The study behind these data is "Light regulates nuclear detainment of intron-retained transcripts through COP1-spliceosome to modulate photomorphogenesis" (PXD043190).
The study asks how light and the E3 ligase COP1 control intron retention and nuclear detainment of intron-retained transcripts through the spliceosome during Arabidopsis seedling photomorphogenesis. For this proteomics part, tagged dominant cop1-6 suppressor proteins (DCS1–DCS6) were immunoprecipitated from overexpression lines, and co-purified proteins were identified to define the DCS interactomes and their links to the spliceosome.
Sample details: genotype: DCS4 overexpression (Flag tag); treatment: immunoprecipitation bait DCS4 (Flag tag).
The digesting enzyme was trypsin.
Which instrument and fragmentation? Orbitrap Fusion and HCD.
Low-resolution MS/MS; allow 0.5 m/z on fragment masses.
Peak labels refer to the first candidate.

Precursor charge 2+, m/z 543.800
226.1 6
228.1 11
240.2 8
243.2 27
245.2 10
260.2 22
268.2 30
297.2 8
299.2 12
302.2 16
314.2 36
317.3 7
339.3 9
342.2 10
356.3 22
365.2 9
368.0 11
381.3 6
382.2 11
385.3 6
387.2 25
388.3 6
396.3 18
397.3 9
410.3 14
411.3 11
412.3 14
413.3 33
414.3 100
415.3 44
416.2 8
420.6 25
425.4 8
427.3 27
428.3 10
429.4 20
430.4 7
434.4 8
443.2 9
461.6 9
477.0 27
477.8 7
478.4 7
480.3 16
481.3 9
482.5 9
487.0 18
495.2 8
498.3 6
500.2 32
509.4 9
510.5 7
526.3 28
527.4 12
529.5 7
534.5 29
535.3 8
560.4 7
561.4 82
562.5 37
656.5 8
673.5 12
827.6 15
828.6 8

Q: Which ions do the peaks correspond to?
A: 260.2 y(2), 317.3 y(3), 414.3 y(4), 561.4 y(5), 228.1 b(2), 356.3 b(3), 427.3 b(4), 526.3 b(5), 673.5 b(6), 827.6 b(8), 243.2 y(2)-17, 299.2 y(3)-18, 396.3 y(4)-18, 339.3 b(3)-17, 410.3 b(4)-17, 509.4 b(5)-17, 656.5 b(6)-17, 498.3 a(5), 428.3 b(4) iso1, 527.4 b(5) iso1, 562.5 y(5) iso1, 828.6 b(8) iso1

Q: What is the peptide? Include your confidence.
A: INQAVFPGLQ
Confidence: 0.99

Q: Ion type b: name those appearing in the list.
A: b2, b3, b4, b5, b6 and b8.

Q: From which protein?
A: Serine hydroxymethyltransferase 1, mitochondrial (SHM1, Q9SZJ5), residues 320 to 329; the same sequence is also encoded elsewhere (other genes: 4).